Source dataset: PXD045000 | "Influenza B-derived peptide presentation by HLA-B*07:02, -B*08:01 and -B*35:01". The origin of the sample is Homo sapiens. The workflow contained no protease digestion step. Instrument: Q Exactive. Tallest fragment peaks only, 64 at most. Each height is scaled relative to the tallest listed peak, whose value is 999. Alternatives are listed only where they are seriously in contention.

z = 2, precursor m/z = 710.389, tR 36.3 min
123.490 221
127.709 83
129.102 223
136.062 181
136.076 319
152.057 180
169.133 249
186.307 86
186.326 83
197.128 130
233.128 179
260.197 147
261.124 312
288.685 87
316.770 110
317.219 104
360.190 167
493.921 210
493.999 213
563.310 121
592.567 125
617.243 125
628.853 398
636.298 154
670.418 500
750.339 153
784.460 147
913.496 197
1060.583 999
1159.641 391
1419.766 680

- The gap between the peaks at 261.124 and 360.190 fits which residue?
  Subtraction gives 99.066, which matches the residue mass of valine (V) (99.068).

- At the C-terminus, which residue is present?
  The residue is leucine or isoleucine (L/I).

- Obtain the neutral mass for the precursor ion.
  It comes to 1418.763 Da, via (m/z − 1.00728) × 2.

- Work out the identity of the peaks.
  260.197 [y2 +KL], 317.219 [y3 +G], 670.418 [y6 +PKQ], 784.460 [y7 +N], 913.496 [y8 +E], 1060.583 [y9 +F], 1159.641 [y10 +V], 628.853 [y11^2+ +P], 261.124 [b2 +YP], 360.190 [b3 +V], 636.298 [b5 +FE], 750.339 [b6 +N], 233.128 [a2], 169.133 [PV-CO internal], 197.128 [PV internal], 136.076 [imm Y]

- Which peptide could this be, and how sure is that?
  YPVFENPKQGKL - 0.99

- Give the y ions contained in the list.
  y2, y3, y6, y7, y8, y9, y10 and y11.

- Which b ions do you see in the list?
  b2, b3, b5 and b6.